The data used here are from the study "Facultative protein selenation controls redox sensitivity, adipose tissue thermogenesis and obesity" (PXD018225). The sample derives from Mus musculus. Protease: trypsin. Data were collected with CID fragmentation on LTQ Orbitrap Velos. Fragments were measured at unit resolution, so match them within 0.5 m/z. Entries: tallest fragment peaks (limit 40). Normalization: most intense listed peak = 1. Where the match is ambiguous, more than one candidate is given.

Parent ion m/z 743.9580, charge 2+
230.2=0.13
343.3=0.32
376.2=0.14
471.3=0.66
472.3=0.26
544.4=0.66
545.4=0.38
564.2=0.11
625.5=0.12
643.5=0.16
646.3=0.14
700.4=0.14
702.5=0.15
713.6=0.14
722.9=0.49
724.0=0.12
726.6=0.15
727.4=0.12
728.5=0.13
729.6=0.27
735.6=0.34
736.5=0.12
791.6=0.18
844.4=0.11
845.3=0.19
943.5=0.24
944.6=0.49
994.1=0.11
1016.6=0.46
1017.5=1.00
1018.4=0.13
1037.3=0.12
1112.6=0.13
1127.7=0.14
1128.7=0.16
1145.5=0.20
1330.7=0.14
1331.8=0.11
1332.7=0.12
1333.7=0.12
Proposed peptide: [+229.1629]-LQPEFVPAK[+229.1629] (confidence 0.98)
PTMs: a TMT 6/10/11-plex tag on the N-terminus and a TMT 6/10/11-plex tag on K9
Elemental formula: C65[13C]8H117N13[15N]2O17
Matched intensity: 32%
Protein match: Tetratricopeptide repeat protein 17 (Ttc17, E9PVB5)
Position in protein: 1171-1179
Precursor neutral mass: 1485.901 Da
Peak annotations:
- b(1), 343.3
- y(1), 376.2
- b(2), 471.3
- b(2) iso1, 472.3
- y(3), 544.4
- y(4), 643.5
- b(5), 844.4
- b(6), 943.5
- y(7), 1016.6